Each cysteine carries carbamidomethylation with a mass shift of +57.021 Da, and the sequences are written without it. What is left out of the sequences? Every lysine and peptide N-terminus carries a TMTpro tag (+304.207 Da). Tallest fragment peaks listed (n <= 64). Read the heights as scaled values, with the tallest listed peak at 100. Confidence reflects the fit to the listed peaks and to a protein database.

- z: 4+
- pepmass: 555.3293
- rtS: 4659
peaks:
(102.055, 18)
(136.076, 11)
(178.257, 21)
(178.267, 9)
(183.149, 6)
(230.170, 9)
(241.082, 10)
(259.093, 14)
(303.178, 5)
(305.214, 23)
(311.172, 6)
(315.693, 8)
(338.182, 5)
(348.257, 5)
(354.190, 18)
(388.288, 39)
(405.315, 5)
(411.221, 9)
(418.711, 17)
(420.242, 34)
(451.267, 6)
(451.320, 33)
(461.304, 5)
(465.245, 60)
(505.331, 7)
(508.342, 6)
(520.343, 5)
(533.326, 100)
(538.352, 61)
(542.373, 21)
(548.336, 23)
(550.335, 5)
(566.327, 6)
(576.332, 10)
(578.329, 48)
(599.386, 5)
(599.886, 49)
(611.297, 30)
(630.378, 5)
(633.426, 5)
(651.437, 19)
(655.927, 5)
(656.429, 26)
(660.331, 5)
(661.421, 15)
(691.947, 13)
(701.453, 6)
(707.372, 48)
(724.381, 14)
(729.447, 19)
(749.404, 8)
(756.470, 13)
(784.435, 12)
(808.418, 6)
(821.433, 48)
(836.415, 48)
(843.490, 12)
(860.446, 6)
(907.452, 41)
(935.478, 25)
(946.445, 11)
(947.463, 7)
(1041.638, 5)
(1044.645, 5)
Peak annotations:
- 451.320: y1 +K
- 538.352: y2 +S
- 651.437: y3 +L
- 542.373: y4²⁺ +K
- 599.886: y5²⁺ +D
- 656.429: y6²⁺ +I
- 691.947: y7²⁺ +A
- 756.470: y8²⁺ +E
- 465.245: b1 +C
- 578.329: b2 +I
- 707.372: b3 +E
- 836.415: b4 +E
- 907.452: b5 +A
- 784.435: b8²⁺ +IDK
- 520.343: y2-H2O
- 633.426: y3-H2O
- 550.335: a2
- 808.418: a4
- 241.082: int(EE-H2O)
- 259.093: int(EE)
- 548.336: int(DK)
- 661.421: int(IDK)
- 102.055: E immonium
- 305.214: tag ion
Assignment: CIEEAIDKLSK 0.99
Modifications: only the fixed ones
Chemical formula: C79[13C]21H171N17[15N]6O29S
Error: +0.9 ppm
Intensity explained: 52%
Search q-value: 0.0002
Order not shown by the fragments: none

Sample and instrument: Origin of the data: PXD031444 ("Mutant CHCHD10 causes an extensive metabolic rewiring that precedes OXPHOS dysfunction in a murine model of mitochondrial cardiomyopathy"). Sample source (organism): Mus musculus. Sample details: material: heart. Enzyme: trypsin. Note that the data were acquired on Orbitrap Fusion Lumos with HCD fragmentation.